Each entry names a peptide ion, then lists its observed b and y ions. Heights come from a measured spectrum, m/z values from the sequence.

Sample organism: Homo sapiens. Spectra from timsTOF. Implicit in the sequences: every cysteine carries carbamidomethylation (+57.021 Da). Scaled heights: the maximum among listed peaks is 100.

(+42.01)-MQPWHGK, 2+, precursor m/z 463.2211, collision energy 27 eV
• 204.134   48 y2
• 302.117   39 b2
• 341.193   24 y3
• 527.273   32 y4
• 624.325   100 y5
• 752.384   38 y6

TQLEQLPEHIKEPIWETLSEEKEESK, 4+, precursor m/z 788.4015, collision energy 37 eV
• 234.145   47 y2
• 343.198   49 b3
• 472.240   35 b4
• 492.230   57 y4
• 600.299   62 b5
• 620.325   50 y5
• 723.883   23 b12++
• 749.368   54 y6
• 852.920   51 y14++
• 965.442   37 y8
• 981.489   59 y16++
• 986.512   32 b16++
• 1037.036   100 b17++
• 1038.031   61 y17++
• 1078.526   33 y9
• 1179.574   25 y10
• 1219.608   37 y20++
• 1607.780   28 y13

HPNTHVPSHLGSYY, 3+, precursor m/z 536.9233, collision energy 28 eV
• 235.119   38 b2
• 294.138   54 b5++
• 343.672   100 b6++
• 349.162   47 b3
• 435.714   68 b8++
• 450.210   27 b4
• 462.217   91 y8++
• 504.244   87 b9++
• 511.751   56 y9++
• 560.786   48 b10++
• 580.280   54 y10++
• 587.268   100 b5
• 589.297   40 b11++
• 602.282   33 y5
• 630.804   52 y11++
• 632.813   51 b12++
• 686.337   55 b6
• 714.344   38 b13++
• 736.352   56 y13++
• 739.341   48 y6
• 826.373   21 y7
• 870.422   34 b8
• 923.426   92 y8
• 1022.494   24 y9

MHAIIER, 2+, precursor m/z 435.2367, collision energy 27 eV
• 269.107   35 b2
• 340.144   31 b3
• 417.246   29 y3
• 530.330   51 y4
• 566.312   37 b5
• 601.367   100 y5
• 695.354   20 b6
• 738.426   21 y6

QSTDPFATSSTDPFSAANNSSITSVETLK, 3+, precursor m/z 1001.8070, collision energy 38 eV
• 361.245   50 y3
• 432.173   40 b4
• 490.287   82 y4
• 529.225   30 b5
• 589.356   34 y5
• 589.817   71 y11++
• 646.838   35 y12++
• 676.294   37 b6
• 676.388   93 y6
• 682.357   86 y13++
• 717.875   76 y14++
• 747.331   100 b7
• 761.391   58 y15++
• 777.435   92 y7
• 834.926   35 y16++
• 848.378   20 b8
• 883.452   79 y17++
• 890.519   38 y8
• 935.411   75 b9
• 940.965   82 y18++
• 977.551   39 y9
• 991.489   81 y19++
• 1022.443   25 b10
• 1035.005   43 y20++
• 1064.583   31 y10
• 1078.521   44 y21++
• 1123.490   39 b11
• 1129.045   68 y22++
• 1164.564   52 y23++
• 1178.626   64 y11
• 1238.517   25 b12
• 1286.624   40 y25++
• 1292.669   21 y12
• 1335.570   23 b13
• 1363.706   19 y13
• 1434.743   17 y14
• 1482.638   32 b14
• 1521.776   15 y15
• 1569.670   38 b15
• 1640.708   23 b16